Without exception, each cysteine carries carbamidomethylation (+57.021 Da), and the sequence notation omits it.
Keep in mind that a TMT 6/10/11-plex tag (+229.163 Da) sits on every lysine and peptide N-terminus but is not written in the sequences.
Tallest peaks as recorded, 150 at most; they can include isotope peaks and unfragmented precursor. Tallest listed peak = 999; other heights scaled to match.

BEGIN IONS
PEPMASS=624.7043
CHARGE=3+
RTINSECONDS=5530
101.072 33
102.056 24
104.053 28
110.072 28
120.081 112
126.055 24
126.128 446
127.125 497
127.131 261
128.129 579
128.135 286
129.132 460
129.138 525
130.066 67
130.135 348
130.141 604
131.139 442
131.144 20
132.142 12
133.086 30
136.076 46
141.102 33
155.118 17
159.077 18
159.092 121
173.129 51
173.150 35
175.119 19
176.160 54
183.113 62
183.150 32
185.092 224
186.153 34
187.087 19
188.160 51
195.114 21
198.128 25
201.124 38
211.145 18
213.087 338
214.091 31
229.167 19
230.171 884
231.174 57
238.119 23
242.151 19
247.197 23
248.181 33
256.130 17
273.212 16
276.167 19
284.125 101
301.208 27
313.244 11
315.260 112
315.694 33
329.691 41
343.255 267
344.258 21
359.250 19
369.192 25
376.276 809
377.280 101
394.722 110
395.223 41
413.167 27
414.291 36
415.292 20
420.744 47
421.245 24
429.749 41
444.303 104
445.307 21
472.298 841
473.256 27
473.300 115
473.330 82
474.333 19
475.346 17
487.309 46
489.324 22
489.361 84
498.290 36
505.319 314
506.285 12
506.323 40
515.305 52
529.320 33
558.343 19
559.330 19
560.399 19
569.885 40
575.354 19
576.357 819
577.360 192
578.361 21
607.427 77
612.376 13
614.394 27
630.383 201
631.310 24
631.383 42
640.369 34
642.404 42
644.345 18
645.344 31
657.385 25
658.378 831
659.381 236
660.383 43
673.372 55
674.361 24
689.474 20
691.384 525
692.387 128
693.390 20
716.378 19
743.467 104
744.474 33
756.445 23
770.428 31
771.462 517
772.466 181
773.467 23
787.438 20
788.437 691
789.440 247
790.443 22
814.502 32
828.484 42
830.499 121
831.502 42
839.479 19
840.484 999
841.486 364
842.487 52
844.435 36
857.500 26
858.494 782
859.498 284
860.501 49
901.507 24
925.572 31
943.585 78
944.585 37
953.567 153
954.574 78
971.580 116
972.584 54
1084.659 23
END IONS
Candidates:
1. LEWLSLLPDAEK | confident
Modifications: only the fixed ones
Chemical formula: C82[13C]8H144N16[15N]2O24
Calculated mass: 1871.0810 Da
Error: +5.4 ppm
Matched intensity: 89%
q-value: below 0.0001
Protein: Extended synaptotagmin-1 (Esyt1, Q3U7R1)
Protein positions: 436-447
Order not fixed by the main ion series: none
Fragment annotation: 102.06 Imm-E | 126.13 reporter | 127.13 reporter | 127.13 reporter | 128.13 reporter | 128.14 reporter | 129.13 reporter | 129.14 reporter | 130.14 reporter | 130.14 reporter | 131.14 reporter | 131.14 reporter | 132.14 reporter iso1 | 159.09 Imm-W | 173.13 internal LS-CO | 183.11 internal LS-H2O | 183.15 internal LP-CO | 185.09 internal PD-CO | 201.12 internal LS | 211.15 internal LP | 213.09 internal PD | 214.09 internal PD iso1 | 230.17 whole tag | 231.17 whole tag iso1 | 284.13 internal PDA | 315.26 a1 | 343.26 b1 | 344.26 b1 iso1 | 359.25 y1-NH3 | 376.28 y1 | 377.28 y1 iso1 | 394.72 y5(2+) | 395.22 y5(2+) iso1 | 413.17 internal PDAE | 444.30 a2 | 445.31 a2 iso1 | 472.30 b2 | 473.30 b2 iso1 | 487.31 y2-H2O | 505.32 y2 | 506.32 y2 iso1 | 558.34 y3-H2O | 559.33 y3-NH3 | 576.36 y3 | 577.36 y3 iso1 | 578.36 y3 iso2 | 630.38 a3 | 631.38 a3 iso1 | 640.37 b3-H2O | 658.38 b3 | 659.38 b3 iso1 | 660.38 b3 iso2 | 673.37 y4-H2O | 674.36 y4-NH3 | 691.38 y4 | 692.39 y4 iso1 | 693.39 y4 iso2 | 743.47 a4 | 744.47 a4 iso1 | 770.43 y5-H2O | 771.46 b4 | 772.47 b4 iso1 | 773.47 b4 iso2 | 788.44 y5 | 789.44 y5 iso1 | 790.44 y5 iso2 | 830.50 a5 | 831.50 a5 iso1 | 840.48 b5-H2O | 841.49 b5-H2O iso1 | 842.49 b5-H2O iso2 | 858.49 b5 | 859.50 b5 iso1 | 860.50 b5 iso2 | 943.59 a6 | 944.59 a6 iso1 | 953.57 b6-H2O | 954.57 b6-H2O iso1 | 971.58 b6 | 972.58 b6 iso1 | 1084.66 b7

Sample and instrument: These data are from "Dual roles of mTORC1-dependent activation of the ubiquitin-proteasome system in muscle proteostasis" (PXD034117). Species of origin: Mus musculus. The sample: material: skeletal muscle. Proteins were digested with trypsin. The instrument was Q Exactive HF.